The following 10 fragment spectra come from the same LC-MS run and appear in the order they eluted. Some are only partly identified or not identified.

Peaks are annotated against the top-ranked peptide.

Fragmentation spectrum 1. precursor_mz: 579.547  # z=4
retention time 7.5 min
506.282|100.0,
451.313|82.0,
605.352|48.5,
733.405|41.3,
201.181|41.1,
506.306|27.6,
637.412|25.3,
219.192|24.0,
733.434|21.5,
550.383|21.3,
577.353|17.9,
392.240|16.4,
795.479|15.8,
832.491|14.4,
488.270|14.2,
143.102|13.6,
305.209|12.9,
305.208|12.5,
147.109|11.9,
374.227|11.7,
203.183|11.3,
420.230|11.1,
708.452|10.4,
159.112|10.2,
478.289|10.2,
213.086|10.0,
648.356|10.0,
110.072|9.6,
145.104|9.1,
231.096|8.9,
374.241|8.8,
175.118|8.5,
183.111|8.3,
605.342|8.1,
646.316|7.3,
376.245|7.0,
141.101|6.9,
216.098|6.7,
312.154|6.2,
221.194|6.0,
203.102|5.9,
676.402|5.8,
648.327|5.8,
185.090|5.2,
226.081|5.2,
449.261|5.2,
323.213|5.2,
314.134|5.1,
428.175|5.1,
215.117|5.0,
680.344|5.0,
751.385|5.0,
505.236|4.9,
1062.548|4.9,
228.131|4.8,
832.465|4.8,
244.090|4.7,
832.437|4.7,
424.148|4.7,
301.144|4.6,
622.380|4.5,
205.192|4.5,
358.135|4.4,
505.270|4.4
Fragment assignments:
m/z 506.28: b2
m/z 451.31: y1
m/z 605.35: b3
m/z 733.41: b4
m/z 637.41: y3
m/z 550.38: y2
m/z 577.35: a3
m/z 392.24: b1
m/z 795.48: y5
m/z 832.49: b5
m/z 488.27: b2-H2O
m/z 305.21: whole tag
m/z 708.45: y4
m/z 478.29: a2
m/z 213.09: TE-H2O internal
m/z 231.10: TE internal
m/z 216.10: TN internal
m/z 203.10: TE-CO internal
m/z 226.08: NE-H2O internal
m/z 1062.55: b7
m/z 228.13: VQ internal
m/z 244.09: NE internal
m/z 358.14: NNE internal
Sequence: [iTRAQ8plex]-SNVQVTETNNESASVK[iTRAQ8plex]
Reliability: 0.99
Order taken from the database: T6-E7, T8-E11

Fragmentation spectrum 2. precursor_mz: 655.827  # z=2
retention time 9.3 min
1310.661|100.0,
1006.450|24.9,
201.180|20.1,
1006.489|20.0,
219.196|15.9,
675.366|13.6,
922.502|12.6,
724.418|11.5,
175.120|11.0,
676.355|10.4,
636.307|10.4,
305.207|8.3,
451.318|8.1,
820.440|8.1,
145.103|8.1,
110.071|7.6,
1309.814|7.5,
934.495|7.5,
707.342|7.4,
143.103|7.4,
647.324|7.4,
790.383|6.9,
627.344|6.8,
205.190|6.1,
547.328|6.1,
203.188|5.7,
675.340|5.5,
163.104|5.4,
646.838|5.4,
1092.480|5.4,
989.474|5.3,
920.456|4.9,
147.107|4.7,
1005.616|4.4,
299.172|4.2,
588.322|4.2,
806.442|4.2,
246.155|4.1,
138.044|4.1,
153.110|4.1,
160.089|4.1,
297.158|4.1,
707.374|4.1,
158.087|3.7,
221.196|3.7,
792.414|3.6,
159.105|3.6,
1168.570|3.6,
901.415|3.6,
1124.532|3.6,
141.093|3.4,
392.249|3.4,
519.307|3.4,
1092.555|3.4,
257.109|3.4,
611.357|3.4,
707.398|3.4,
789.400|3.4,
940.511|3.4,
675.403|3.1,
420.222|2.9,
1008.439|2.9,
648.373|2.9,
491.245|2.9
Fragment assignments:
m/z 675.37: y6
m/z 175.12: y1
m/z 636.31: b3
m/z 820.44: b5
m/z 934.50: b6
m/z 707.34: b4
m/z 647.32: precursor-NH3(2+)
m/z 790.38: y7
m/z 646.84: precursor-H2O(2+)
m/z 246.16: y2
m/z 901.42: y8-H2O
m/z 392.25: b1
m/z 491.25: y4
Sequence: [iTRAQ8plex]-SEDAINMAR
Reliability: 0.99
Order taken from the database: none

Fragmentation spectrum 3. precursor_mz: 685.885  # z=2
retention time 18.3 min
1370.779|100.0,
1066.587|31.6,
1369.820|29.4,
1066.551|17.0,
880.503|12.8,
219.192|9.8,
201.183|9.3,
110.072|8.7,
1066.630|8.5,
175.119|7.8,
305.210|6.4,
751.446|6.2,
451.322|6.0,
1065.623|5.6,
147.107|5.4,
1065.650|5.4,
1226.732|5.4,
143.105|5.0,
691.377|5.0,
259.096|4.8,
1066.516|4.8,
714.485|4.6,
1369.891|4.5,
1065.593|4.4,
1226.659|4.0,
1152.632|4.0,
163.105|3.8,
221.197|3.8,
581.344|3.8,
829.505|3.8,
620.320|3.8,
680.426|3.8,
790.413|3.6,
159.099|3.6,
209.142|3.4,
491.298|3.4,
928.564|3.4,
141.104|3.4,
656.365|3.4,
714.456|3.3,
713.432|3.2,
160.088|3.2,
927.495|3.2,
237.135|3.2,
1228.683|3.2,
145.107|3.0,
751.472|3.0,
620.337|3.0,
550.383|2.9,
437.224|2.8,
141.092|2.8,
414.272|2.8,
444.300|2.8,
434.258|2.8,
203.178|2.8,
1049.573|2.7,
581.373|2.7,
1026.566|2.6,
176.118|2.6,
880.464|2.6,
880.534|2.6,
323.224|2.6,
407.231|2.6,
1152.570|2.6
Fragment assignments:
m/z 880.50: y8
m/z 110.07: imm(H)
m/z 175.12: y1
m/z 751.45: y7
m/z 691.38: b3
m/z 581.34: y5
m/z 680.43: y6
m/z 491.30: b1
m/z 927.50: b5
m/z 620.34: b2
m/z 444.30: y4
m/z 1026.57: b6
Sequence: [iTRAQ8plex]-WEAVHVAVR
Reliability: 0.90
Order taken from the database: A7-V8

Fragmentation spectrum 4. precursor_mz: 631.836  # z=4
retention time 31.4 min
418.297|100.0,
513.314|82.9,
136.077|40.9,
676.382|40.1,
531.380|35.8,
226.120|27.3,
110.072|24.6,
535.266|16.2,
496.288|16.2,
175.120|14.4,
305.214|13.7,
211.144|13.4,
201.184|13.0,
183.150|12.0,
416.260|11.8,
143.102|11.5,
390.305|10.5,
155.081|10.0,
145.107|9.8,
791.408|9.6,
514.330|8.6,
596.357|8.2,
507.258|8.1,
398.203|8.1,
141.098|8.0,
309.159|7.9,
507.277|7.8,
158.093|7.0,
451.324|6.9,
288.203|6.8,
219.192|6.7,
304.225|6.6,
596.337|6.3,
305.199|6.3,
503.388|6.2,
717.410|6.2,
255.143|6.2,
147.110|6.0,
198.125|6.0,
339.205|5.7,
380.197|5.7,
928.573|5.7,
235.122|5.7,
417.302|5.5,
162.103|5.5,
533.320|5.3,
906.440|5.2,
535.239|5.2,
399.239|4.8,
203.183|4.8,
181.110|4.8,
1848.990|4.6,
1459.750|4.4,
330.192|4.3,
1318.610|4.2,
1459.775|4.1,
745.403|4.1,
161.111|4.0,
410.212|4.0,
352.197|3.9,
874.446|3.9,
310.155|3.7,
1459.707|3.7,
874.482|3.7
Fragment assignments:
m/z 418.30: b1
m/z 513.31: y4
m/z 136.08: imm(Y)
m/z 676.38: y5
m/z 531.38: b2
m/z 226.12: PQ internal
m/z 110.07: imm(H)
m/z 496.29: y4-NH3
m/z 175.12: y1
m/z 305.21: whole tag
m/z 211.14: IP internal
m/z 183.15: IP-CO internal
m/z 416.26: y3
m/z 390.31: a1
m/z 155.08: PG internal
m/z 791.41: y6
m/z 398.20: PGATA internal
m/z 158.09: y1-NH3
m/z 288.20: y2
m/z 503.39: a2
m/z 198.13: PQ-CO internal
m/z 339.21: PQI internal
m/z 928.57: b7
m/z 533.32: b8(2+)
m/z 906.44: y7
m/z 399.24: y3-NH3
m/z 1848.99: b15
m/z 1459.75: y12
Sequence: [iTRAQ8plex]-LIPGATAHPLLTEDDYPQIR
Reliability: 0.99
Order taken from the database: P3-A7, P9-E13

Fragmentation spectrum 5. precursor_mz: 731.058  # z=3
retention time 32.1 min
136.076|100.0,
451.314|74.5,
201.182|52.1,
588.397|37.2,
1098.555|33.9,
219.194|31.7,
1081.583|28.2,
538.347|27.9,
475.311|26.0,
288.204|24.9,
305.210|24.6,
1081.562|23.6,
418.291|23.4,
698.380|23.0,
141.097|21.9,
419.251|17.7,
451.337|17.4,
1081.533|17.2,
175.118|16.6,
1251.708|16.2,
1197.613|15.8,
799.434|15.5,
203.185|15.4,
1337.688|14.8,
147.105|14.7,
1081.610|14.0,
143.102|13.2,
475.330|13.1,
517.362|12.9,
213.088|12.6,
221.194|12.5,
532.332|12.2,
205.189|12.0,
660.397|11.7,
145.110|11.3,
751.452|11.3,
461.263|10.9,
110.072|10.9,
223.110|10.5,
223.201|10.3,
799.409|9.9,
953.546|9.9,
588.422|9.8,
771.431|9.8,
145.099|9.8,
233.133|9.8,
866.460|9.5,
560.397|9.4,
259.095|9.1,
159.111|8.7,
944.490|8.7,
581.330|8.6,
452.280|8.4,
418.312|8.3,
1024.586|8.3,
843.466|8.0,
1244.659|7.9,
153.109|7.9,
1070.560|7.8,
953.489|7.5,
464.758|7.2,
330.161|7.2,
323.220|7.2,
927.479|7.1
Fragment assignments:
m/z 288.20: y2
m/z 305.21: whole tag
m/z 175.12: y1
m/z 1251.71: y12
m/z 771.43: y7
m/z 581.33: b2
m/z 452.28: b1
Sequence: [iTRAQ8plex]-FELMDGAPVRGESIPIR
Reliability: 0.90
Order taken from the database: L3-D5, G6-R10, G11-P15

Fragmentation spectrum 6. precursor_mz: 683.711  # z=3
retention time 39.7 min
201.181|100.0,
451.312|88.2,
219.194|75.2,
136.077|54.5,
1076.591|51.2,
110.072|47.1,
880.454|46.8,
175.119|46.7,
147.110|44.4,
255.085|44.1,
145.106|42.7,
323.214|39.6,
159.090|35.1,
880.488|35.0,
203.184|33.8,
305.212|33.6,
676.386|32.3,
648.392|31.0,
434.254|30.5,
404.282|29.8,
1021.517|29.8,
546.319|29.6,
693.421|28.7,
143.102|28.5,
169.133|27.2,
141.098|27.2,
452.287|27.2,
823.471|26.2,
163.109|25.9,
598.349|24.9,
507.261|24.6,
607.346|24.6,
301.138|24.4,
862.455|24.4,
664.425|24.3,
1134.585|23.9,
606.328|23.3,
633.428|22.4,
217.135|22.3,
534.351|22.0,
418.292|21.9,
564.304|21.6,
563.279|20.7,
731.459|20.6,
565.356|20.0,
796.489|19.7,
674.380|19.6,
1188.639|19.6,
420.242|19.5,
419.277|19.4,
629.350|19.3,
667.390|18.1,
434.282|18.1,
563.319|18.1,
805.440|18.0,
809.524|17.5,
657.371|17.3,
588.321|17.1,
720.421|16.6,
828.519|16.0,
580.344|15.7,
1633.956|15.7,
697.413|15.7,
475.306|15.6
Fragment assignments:
m/z 451.31: y1
m/z 136.08: imm(Y)
m/z 1076.59: b7
m/z 880.49: b5
m/z 305.21: whole tag
m/z 676.39: b3
m/z 648.39: a3
m/z 434.25: b1
m/z 598.35: y2
m/z 862.46: b5-H2O
m/z 534.35: y2-CH4SO
m/z 796.49: y4-CH4SO
m/z 805.44: b4-H2O
m/z 580.34: y2-H2O
m/z 697.41: y3
Sequence: [iTRAQ8plex]-EELFGPVLYVM[Oxidation]K[iTRAQ8plex]
Reliability: 0.99
Order taken from the database: E2-L3, F4-G5, P6-V7, L8-Y9

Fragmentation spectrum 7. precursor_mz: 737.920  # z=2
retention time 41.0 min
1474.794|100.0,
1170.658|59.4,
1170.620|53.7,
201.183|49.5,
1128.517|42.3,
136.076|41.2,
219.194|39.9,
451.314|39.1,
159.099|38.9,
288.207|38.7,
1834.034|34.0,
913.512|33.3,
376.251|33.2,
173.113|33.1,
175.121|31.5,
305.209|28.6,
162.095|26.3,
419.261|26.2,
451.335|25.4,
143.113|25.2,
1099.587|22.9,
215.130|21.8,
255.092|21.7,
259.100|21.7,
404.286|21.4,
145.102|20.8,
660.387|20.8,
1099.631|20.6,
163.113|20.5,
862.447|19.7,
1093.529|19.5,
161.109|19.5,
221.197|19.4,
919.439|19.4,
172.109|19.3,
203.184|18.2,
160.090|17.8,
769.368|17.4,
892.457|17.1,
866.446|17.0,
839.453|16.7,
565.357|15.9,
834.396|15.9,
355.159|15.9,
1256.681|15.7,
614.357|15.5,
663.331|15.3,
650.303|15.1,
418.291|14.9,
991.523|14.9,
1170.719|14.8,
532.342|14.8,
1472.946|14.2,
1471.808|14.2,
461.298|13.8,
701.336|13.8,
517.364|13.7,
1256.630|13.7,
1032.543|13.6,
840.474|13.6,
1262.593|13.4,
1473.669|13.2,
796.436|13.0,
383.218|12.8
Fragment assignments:
m/z 913.51: y8
m/z 376.25: b1
m/z 175.12: y1
m/z 305.21: whole tag
m/z 1099.59: y9
m/z 892.46: b5
m/z 991.52: b6
Sequence: [iTRAQ8plex]-AWGSWVVLPR
Reliability: 0.90
Order taken from the database: G3-W5, V7-P9

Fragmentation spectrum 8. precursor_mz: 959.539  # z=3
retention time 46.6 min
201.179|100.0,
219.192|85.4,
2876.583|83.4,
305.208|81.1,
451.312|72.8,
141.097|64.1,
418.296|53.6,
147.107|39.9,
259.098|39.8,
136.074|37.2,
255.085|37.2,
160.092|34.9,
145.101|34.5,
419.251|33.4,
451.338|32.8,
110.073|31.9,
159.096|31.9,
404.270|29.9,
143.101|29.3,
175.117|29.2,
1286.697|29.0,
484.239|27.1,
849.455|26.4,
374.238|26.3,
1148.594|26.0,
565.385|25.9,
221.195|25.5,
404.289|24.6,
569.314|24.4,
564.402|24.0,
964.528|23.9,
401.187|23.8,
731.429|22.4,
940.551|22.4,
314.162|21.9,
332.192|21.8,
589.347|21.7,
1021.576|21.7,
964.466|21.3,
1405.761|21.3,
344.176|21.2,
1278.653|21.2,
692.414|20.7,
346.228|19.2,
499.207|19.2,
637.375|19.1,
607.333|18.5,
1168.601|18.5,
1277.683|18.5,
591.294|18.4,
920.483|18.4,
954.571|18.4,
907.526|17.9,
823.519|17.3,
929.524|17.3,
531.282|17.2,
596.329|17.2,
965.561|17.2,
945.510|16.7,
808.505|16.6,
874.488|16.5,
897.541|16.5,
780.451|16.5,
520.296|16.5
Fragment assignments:
m/z 2876.58: precursor
m/z 305.21: whole tag
m/z 451.31: y1
m/z 419.25: b2
m/z 849.46: b6
m/z 1148.59: b9
m/z 564.40: y2
m/z 964.47: b7
m/z 607.33: b4
m/z 920.48: b12-NH3(2+)
m/z 808.51: y4
m/z 520.30: b3
Sequence: [iTRAQ8plex]-GGTSIEDLAEK[iTRAQ8plex]FPDMIIK[iTRAQ8plex]
Reliability: 0.90
Order taken from the database: G1-G2, I5-E6, L8-A9, E10-D14, M15-I16

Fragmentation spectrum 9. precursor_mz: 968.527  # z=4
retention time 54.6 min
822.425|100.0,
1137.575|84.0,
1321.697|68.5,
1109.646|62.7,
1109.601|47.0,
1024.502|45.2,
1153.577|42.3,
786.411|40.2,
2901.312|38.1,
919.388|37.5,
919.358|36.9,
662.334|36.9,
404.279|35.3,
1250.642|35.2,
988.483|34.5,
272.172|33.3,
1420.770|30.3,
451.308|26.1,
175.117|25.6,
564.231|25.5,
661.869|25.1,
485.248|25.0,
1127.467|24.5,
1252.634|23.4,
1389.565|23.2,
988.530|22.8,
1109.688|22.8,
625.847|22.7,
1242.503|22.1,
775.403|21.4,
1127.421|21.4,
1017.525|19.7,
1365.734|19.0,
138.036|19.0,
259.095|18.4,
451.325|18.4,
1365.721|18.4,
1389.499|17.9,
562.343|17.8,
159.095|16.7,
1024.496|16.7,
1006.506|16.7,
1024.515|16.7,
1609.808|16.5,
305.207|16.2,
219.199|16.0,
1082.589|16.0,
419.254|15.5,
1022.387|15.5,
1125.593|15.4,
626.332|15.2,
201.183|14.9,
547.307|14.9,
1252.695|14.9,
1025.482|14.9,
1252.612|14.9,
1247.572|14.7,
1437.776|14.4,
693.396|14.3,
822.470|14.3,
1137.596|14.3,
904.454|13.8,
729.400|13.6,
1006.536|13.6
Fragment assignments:
m/z 1420.77: b12-NH3
m/z 175.12: y1
m/z 485.25: b7(2+)
m/z 1252.63: b23-H2O(2+)
m/z 1609.81: b14
m/z 1082.59: b8
m/z 1252.70: b10
m/z 1437.78: b12
Sequence: [iTRAQ8plex]-HAGDLGNIVANADGVAEATIVDNQIPLIGPNSVVGR
Reliability: 0.60

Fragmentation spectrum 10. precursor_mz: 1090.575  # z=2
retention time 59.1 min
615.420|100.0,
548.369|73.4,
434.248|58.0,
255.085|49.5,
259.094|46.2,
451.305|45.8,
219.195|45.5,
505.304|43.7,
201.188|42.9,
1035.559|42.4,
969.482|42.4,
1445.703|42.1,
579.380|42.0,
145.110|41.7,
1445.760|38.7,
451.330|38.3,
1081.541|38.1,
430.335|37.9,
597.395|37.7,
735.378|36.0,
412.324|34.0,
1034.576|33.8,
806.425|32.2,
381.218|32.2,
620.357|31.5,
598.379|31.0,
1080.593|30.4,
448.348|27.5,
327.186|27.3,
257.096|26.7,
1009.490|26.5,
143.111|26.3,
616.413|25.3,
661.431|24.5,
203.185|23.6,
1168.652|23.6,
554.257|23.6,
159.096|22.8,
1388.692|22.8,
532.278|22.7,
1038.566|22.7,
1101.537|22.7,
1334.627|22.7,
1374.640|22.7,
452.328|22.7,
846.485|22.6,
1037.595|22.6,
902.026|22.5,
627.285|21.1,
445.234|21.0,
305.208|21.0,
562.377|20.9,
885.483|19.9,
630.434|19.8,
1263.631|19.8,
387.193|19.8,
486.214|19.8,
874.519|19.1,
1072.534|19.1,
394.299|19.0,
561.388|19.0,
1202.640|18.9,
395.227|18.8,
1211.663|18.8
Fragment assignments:
m/z 434.25: b1
m/z 969.48: b6
m/z 1445.70: y13
m/z 1081.54: precursor-H2O(2+)
m/z 735.38: b4
m/z 806.43: b5
m/z 1080.59: y10
m/z 532.28: y10-NH3(2+)
m/z 1334.63: b9
m/z 846.49: y8
Sequence: [iTRAQ8plex]-EATEAYMAYAMSVLLGR
Reliability: 0.90
Order taken from the database: A2-E4, A8-Y9, A10-R17

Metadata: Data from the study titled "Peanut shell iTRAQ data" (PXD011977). Organism(s): Arachis hypogaea. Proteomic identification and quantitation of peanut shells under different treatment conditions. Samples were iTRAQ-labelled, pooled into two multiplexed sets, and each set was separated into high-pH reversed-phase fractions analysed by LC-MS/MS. Experimental condition: run type: fraction series; material: shell; extract: high-pH reversed-phase peptide fraction; itraq channels: mixed treatment conditions. enzyme=trypsin. Spectra from TripleTOF 5600.